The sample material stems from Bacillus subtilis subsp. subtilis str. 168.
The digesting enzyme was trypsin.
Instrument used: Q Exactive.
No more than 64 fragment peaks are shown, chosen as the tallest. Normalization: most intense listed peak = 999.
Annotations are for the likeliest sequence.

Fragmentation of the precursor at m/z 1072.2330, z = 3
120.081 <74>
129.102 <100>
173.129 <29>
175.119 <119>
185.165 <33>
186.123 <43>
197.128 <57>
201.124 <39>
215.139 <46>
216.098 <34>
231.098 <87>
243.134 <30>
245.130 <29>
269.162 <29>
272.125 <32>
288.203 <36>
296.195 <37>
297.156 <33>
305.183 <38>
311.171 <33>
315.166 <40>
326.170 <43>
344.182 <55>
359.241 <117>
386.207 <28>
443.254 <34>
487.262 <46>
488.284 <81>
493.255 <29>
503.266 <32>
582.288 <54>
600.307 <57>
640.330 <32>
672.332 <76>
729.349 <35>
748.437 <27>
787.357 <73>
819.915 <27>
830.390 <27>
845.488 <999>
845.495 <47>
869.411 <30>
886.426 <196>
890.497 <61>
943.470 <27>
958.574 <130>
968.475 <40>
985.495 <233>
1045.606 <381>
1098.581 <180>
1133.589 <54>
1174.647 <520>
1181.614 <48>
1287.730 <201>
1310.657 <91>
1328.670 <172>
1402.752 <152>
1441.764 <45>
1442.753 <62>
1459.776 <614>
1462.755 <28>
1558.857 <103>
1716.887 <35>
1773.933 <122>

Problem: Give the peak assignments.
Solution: y1 +R = 175.12; y2 +I = 288.20; y3 +A = 359.24; y4 +E = 488.28; y6 +FL = 748.44; y7 +P = 845.49; y8 +L = 958.57; y9 +S = 1045.61; y10 +E = 1174.65; y11 +I = 1287.73; y12 +D = 1402.75; y13 +G = 1459.78; y14 +V = 1558.86; y17 +GGT = 1773.93; b4 = 386.21; b7 +TNA = 672.33; b8 +D = 787.36; b9 +V = 886.43; b10 +V = 985.50; b10(2+) = 493.26; b11 +I = 1098.58; b13 +TE = 1328.67; b14 +I = 1441.76; y13-17 = 1442.75; b3-18(2+) = 120.08; b9-17 = 869.41; b10-17 = 968.48; b12-18 = 1181.61; b13-18 = 1310.66; b17-18(2+) = 819.92; internal-TV-28 = 173.13; internal-GK = 186.12; internal-IT-18 = 197.13; internal-TV = 201.12; internal-IT = 215.14; internal-TN = 216.10; internal-ET = 231.10; internal-EI = 243.13; internal-PF = 245.13; internal-VGD = 272.13; internal-GKE-18 = 297.16; internal-GKE = 315.17; internal-ITE-18 = 326.17; internal-ITE = 344.18; internal-VITE = 443.25

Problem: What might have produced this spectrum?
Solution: AGKETNADVVITEIGGTVGDIESLPFLEAIR - 99%